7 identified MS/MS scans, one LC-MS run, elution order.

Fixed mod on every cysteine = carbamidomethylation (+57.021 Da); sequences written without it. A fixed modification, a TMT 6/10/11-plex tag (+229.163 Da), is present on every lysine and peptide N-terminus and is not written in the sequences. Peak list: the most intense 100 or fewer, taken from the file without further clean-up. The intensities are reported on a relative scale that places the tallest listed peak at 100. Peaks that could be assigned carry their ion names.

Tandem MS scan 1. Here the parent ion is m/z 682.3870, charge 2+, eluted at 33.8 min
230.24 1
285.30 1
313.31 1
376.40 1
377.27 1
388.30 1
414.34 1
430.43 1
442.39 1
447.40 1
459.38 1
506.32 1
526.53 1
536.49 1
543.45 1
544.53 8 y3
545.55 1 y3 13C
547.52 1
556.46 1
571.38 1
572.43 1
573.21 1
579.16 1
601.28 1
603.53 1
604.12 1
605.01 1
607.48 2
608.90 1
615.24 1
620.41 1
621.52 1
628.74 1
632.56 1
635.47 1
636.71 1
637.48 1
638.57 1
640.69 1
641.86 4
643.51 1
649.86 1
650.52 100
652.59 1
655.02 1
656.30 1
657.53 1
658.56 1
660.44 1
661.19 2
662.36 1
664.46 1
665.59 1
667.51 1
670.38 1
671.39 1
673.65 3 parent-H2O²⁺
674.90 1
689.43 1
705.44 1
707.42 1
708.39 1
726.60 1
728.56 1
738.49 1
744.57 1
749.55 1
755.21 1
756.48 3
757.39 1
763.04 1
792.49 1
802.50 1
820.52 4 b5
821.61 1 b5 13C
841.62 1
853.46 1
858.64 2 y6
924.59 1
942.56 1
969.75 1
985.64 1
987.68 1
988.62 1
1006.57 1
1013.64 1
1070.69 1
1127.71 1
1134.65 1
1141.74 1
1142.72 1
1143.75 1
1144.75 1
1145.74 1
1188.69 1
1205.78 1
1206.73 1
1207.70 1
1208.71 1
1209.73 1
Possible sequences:
#1 M(ox)ENSLPAK	0.90
Mods: oxidation on M1
Measured neutral mass: 1362.759 Da
Residues whose order the peaks leave open: M1-E2, N3-L5, P6-K8

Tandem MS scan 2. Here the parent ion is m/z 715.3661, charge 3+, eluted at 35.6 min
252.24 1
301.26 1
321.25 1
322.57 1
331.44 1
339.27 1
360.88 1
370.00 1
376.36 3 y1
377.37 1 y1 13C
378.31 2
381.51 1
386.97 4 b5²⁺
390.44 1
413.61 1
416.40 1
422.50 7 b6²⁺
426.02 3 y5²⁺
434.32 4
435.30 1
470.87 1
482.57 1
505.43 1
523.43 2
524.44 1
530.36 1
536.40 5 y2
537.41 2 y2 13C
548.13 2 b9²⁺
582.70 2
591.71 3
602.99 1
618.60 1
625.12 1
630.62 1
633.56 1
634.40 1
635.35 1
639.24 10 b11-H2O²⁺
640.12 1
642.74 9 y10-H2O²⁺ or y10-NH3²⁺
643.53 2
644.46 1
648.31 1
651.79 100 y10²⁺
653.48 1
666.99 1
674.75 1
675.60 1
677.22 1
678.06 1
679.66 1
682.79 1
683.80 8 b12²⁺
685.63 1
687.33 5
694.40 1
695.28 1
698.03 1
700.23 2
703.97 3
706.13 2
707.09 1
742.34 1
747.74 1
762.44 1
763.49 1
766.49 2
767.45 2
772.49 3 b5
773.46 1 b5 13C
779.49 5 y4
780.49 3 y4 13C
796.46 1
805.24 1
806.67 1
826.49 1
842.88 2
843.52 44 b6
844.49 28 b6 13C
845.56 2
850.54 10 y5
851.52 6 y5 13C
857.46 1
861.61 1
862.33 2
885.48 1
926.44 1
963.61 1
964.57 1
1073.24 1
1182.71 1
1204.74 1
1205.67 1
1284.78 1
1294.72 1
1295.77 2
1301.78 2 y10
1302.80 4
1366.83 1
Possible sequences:
#1 ADNNQAPPGSIAQDCK	0.99
Mods: only the fixed ones
Measured neutral mass: 2143.076 Da
Residues whose order the peaks leave open: A1-Q5, P7-G9, S10-I11, Q13-D14

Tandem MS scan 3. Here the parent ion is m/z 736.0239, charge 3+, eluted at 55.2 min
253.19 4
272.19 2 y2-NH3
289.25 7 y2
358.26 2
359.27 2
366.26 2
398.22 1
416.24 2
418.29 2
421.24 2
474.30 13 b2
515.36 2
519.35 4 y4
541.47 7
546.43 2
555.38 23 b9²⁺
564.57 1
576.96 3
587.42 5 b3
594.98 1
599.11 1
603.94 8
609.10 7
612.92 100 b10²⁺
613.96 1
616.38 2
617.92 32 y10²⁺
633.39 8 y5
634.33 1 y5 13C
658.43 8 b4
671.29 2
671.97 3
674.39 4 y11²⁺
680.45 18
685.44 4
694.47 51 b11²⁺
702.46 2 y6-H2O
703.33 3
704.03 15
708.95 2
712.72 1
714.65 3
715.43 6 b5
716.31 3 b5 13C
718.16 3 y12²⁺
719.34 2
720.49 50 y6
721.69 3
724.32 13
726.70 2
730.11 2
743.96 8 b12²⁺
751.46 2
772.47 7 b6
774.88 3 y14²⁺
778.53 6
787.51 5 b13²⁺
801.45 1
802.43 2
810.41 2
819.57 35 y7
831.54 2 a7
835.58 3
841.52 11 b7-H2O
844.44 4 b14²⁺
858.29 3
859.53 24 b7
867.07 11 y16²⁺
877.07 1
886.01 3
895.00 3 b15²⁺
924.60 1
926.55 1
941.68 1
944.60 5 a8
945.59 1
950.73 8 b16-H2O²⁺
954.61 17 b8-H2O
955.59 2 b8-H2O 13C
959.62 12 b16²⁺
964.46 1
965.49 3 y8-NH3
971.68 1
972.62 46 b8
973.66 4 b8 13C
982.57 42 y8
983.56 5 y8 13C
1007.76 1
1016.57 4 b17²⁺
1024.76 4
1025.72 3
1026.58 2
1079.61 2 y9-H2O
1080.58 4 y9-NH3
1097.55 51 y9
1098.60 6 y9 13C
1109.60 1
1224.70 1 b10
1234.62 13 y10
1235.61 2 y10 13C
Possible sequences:
#1 EDLAGGSLHDYVSNTENR	0.99
Mods: only the fixed ones
Measured neutral mass: 2205.050 Da
Residues whose order the peaks leave open: E1-D2

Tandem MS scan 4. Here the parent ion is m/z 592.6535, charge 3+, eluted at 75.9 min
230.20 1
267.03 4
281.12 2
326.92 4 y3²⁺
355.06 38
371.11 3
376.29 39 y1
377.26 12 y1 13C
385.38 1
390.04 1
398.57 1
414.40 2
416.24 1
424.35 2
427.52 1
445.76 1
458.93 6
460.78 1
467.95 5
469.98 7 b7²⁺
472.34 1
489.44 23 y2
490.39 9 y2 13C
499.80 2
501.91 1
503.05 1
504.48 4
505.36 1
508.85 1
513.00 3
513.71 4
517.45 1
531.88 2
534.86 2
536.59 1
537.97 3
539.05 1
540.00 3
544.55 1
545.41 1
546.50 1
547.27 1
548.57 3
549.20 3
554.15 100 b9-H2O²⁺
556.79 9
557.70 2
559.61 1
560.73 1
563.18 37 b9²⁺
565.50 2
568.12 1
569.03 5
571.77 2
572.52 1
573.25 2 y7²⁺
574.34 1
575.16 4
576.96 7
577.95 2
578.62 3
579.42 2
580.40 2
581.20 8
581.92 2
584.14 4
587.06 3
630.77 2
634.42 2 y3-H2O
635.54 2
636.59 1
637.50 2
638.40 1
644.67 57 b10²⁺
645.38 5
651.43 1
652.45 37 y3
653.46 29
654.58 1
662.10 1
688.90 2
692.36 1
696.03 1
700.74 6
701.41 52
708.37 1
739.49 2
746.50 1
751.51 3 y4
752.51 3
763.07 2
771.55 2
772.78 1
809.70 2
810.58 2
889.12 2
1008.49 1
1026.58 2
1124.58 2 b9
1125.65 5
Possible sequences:
#1 SVTGGM(ox)CSVYLK	0.99
Mods: oxidation on M6
Measured neutral mass: 1774.939 Da
Residues whose order the peaks leave open: S1-G5, M6-C7

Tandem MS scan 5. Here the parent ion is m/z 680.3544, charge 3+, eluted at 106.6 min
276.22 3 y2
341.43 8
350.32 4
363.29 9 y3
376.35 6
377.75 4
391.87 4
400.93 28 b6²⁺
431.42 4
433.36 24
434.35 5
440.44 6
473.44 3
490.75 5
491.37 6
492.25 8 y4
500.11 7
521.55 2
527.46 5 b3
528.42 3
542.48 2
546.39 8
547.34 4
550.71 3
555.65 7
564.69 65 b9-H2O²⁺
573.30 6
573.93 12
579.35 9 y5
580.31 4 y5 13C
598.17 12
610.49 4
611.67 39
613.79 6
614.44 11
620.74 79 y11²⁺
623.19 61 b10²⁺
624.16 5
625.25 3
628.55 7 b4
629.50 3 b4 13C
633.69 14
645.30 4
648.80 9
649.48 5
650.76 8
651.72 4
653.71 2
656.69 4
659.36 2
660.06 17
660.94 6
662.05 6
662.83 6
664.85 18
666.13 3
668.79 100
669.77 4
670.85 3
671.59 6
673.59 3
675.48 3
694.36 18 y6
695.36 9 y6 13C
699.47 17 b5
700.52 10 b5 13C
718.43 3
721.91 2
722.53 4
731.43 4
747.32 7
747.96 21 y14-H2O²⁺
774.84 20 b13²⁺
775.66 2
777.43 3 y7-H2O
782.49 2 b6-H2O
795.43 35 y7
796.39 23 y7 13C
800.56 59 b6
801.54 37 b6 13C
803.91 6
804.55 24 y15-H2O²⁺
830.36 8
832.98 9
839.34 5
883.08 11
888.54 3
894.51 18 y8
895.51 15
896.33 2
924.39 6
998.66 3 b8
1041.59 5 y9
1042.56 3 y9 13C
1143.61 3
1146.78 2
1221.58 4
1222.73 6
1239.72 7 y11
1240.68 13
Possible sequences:
#1 SPLTATPTFVTDSESTR	0.99
Mods: only the fixed ones
Measured neutral mass: 2038.041 Da
Residues whose order the peaks leave open: S1-L3, P7-T8, T16-R17

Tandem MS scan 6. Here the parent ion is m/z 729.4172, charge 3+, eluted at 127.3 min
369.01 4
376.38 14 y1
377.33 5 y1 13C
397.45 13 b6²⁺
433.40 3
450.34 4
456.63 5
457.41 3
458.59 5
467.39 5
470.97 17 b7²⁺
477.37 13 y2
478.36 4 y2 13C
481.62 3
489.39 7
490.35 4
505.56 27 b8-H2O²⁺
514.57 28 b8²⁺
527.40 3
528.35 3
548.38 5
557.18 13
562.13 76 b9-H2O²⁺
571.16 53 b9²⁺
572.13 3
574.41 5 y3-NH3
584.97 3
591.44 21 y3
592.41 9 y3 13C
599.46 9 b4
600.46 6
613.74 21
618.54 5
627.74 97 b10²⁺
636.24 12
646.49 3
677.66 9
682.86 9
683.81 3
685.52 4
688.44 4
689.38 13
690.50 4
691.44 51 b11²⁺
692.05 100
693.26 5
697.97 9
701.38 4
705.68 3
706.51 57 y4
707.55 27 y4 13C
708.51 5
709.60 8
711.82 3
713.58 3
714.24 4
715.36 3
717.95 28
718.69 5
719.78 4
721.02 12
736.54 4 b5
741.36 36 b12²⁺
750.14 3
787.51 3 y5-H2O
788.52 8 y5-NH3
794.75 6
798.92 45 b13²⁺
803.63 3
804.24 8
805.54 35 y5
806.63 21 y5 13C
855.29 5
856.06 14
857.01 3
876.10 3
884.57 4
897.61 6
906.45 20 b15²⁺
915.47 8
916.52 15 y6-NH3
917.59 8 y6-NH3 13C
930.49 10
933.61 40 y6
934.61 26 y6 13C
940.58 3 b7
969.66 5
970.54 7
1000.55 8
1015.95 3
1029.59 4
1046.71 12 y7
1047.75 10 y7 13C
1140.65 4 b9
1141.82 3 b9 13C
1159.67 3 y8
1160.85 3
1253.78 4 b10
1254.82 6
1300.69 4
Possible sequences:
#1 INAAHGFSLIQVDNTK	0.99
Mods: only the fixed ones
Measured neutral mass: 2185.230 Da
Residues whose order the peaks leave open: I1-A4

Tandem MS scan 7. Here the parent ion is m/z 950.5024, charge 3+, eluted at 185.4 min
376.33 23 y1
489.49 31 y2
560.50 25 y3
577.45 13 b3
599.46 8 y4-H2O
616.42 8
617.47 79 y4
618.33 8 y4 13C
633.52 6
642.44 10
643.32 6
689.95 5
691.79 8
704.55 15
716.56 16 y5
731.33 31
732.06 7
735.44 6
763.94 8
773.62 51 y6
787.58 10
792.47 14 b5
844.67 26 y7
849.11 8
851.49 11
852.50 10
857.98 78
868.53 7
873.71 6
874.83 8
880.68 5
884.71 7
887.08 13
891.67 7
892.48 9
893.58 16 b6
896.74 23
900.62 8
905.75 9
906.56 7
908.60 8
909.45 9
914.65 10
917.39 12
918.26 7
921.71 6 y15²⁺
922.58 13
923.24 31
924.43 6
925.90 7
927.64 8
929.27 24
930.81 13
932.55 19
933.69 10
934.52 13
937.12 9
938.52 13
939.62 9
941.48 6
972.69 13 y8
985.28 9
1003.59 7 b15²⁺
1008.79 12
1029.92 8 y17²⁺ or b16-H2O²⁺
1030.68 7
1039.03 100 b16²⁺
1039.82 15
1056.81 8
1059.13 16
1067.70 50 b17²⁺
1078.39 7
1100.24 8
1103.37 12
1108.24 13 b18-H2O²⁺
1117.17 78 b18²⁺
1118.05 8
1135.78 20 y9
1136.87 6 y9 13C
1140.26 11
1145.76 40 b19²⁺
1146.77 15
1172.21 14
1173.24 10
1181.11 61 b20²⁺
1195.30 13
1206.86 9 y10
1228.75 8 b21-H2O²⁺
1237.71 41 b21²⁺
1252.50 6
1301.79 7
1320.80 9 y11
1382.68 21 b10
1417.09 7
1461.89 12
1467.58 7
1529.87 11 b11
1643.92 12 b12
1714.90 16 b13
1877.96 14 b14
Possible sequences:
#1 IYASQTDQM(ox)VFNAYQAGVGALK	0.99
Mods: oxidation on M9
Measured neutral mass: 2848.485 Da
Residues whose order the peaks leave open: I1-A3, S4-Q5, Q8-V10

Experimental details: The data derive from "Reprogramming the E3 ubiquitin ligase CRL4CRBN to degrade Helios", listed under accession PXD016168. The sample comes from Homo sapiens. The sample: run type: fraction series; strain: Jurkat; material: cells; health: T-cell acute lymphoblastic leukemia cell line; time: 4 hours; tmt channels: vehicle (DMSO) x3, ALV1 1 µM, ALV2 1 µM; fraction: 12. The proteins underwent trypsin digestion. Run on Orbitrap Fusion Lumos, fragmented with CID. Low-resolution MS/MS; allow 0.5 m/z on fragment masses.